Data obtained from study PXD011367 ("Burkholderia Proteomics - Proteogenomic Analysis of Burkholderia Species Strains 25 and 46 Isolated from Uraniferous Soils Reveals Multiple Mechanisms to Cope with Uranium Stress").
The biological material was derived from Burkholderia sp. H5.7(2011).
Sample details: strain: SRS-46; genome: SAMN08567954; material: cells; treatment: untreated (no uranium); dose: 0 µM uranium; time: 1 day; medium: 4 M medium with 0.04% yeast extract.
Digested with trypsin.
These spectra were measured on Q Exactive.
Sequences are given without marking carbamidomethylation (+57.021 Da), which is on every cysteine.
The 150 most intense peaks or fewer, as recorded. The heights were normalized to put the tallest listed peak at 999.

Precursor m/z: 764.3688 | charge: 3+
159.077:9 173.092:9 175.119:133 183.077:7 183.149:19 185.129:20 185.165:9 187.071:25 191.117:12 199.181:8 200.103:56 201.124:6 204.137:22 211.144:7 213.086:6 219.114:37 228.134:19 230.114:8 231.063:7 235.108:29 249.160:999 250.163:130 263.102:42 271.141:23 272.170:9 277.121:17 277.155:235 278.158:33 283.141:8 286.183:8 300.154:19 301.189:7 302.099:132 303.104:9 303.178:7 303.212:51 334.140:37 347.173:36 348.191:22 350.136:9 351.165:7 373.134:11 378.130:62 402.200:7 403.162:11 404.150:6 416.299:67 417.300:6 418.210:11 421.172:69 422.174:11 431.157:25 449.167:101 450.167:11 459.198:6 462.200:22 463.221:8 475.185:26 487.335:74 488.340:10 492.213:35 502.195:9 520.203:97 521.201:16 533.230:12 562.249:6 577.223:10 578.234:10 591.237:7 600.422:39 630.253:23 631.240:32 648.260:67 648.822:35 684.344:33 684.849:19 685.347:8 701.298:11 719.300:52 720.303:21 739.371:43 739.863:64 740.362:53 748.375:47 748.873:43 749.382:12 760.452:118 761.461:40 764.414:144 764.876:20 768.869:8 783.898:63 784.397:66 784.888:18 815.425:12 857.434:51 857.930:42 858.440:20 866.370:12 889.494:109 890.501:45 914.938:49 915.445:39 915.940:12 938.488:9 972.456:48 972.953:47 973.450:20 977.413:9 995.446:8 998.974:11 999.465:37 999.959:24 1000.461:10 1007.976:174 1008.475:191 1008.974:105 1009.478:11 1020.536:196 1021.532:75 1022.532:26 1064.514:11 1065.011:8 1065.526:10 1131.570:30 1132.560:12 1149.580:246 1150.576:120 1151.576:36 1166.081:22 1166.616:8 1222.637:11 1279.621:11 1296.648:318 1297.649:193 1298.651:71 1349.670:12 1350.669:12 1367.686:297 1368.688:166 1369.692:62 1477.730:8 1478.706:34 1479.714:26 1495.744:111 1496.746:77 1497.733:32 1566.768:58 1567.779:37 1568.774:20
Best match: YIADDFAQAFEMECLALKR - 0.99
Modified residues: only the fixed ones; Chemical formula: C102H155N25O31S2; Calculated mass: 2290.0762 Da; Intensity explained: 85%; Observed mass: 2290.085 Da
What each peak is: 249.160: a2, 1296.648: y10, 1367.686: y11, 1149.580: y9, 277.155: b2, 1020.536: y8, 1297.649: y10 isotope, 1008.475: y17++ isotope, 1007.976: y17++, 1368.688: y11 isotope, 175.119: y1, 302.099: internal ADD, 250.163: a2 isotope, 1150.576: y9 isotope, 760.452: y6, 1495.744: y12, 889.494: y7, 1008.974: y17++ 2nd isotope, 449.167: internal ADDF, 1496.746: y12 isotope, 1021.532: y8 isotope, 487.335: y4, 1298.651: y10 2nd isotope, 416.299: y3, 784.397: y13++ isotope, 739.863: y12-NH3++, 783.898: y13++, 378.130: internal DDF, 1369.692: y11 2nd isotope, 1566.768: y13, 200.103: internal AQ, 740.362: y12-NH3++ isotope, 303.212: y2, 857.434: y14++, 914.938: y15++, 972.456: y16++, 972.953: y16++ isotope, 748.375: y12++, 890.501: y7 isotope, 739.371: y12-H2O++, 748.873: y12++ isotope, 263.102: internal DF, 857.930: y14++ isotope, 761.461: y6 isotope, 915.445: y15++ isotope, 600.422: y5, 219.114: internal FA, 999.465: y17-NH3++, 1567.779: y13 isotope, 334.140: internal DFA, 1151.576: y9 2nd isotope, 347.173: internal FAQ, 648.822: y10++, 1478.706: y12-NH3, 278.158: b2 isotope, 684.344: y11++, 1131.570: y9-H2O, 235.108: internal DF-CO, 1479.714: y12-NH3 isotope, 1022.532: y8 2nd isotope, 187.071: internal AD, 999.959: y17-NH3++ isotope, 271.141: internal AQA, 348.191: b3, 462.200: internal DFAQ, 973.450: y16++ 2nd isotope, 185.129: internal IA, 1568.774: y13 2nd isotope, 684.849: y11++ isotope, 300.154: internal IAD, 277.121: internal FE, 191.117: internal FA-CO, 1350.669: y11-NH3, 915.940: y15++ 2nd isotope, 1349.670: y11-H2O, 418.210: internal FAQA, 403.162: internal ECL, 998.974: y17-H2O++, 1279.621: y10-NH3, 450.167: internal ADDF isotope, 1009.478: y17++ 3rd isotope, 1064.514: y18++, 488.340: y4 isotope, 1000.461: y17-NH3++ 2nd isotope, 303.104: internal ADD isotope, 159.077: internal AD-CO, 995.446: b9, 1065.011: y18++ isotope, 1477.730: y12-H2O, 463.221: b4, 685.347: y11++ 2nd isotope, 231.063: internal DD, 417.300: y3 isotope